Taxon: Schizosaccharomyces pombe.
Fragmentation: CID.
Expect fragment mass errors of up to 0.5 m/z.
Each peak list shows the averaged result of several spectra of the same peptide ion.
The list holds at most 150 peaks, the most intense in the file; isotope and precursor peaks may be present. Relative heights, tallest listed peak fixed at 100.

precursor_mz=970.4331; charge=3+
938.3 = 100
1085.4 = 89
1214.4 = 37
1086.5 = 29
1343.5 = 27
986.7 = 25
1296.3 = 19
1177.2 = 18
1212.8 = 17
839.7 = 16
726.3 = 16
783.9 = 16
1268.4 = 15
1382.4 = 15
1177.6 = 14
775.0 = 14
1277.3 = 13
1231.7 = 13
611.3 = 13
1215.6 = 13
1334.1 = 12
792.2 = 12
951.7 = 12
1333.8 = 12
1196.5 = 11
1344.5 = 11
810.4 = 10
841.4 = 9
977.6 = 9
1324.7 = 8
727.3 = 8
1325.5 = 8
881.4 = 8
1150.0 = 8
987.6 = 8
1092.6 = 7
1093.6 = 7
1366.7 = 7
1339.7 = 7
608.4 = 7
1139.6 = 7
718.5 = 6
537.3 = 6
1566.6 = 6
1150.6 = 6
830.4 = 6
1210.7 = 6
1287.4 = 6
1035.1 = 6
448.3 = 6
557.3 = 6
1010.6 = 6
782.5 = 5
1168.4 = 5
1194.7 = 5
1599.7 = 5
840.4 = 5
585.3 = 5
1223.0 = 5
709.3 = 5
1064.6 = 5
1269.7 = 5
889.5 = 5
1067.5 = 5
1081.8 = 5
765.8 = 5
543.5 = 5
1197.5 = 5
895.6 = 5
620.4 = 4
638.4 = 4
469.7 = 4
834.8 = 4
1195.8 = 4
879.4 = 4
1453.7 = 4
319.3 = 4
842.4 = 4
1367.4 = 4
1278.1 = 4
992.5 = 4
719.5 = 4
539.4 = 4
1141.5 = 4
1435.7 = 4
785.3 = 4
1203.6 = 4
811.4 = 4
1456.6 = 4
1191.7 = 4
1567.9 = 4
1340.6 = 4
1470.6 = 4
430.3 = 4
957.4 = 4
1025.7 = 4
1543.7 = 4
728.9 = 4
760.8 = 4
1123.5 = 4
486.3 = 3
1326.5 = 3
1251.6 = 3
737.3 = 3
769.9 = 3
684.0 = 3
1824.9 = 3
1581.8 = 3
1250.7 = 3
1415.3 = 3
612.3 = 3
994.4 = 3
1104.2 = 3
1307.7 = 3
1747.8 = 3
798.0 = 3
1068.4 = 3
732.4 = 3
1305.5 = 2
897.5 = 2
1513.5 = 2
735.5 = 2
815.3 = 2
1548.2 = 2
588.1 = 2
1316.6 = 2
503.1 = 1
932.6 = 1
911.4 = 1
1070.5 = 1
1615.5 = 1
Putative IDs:
* DQIEAPKPDVTGDSLEEFPDDYEGDK [confident]
Calculated mass: 2908.2774 Da
Backbone bonds with an ion: 21 of 25
Fragment annotation: 448.3: y4; 611.3: y5; 726.3: y6; 841.4: y7; 938.3: y8; 1085.4: y9; 1214.4: y10; 1343.5: y11; 1456.6: y12; 1543.7: y13; 1064.6: y19(2+); 1177.2: y21(2+); 1212.8: y22(2+); 1277.3: y23(2+); 1334.1: y24(2+); 486.3: b4; 557.3: b5; 782.5: b7; 879.4: b8; 994.4: b9; 1194.7: b11; 1251.6: b12; 1366.7: b13; 1453.7: b14; 783.9: b15(2+); 1824.9: b17; 986.7: b18(2+); 1035.1: b19(2+); 1092.6: b20(2+); 1150.0: b21(2+); 1231.7: b22(2+); 1296.3: b23(2+); 1382.4: b25(2+); 1196.5: y10-H2O; 775.0: b15-H2O(2+); 977.6: b18-H2O(2+); 839.7: b16-H2O(2+) or b16-NH3(2+); 1324.7: b24(2+) or y24-H2O(2+); 612.3: y5 13C; 842.4: y7 13C; 1086.5: y9 13C; 1195.8: b11 13C; 1215.6: y10 13C; 1344.5: y11 13C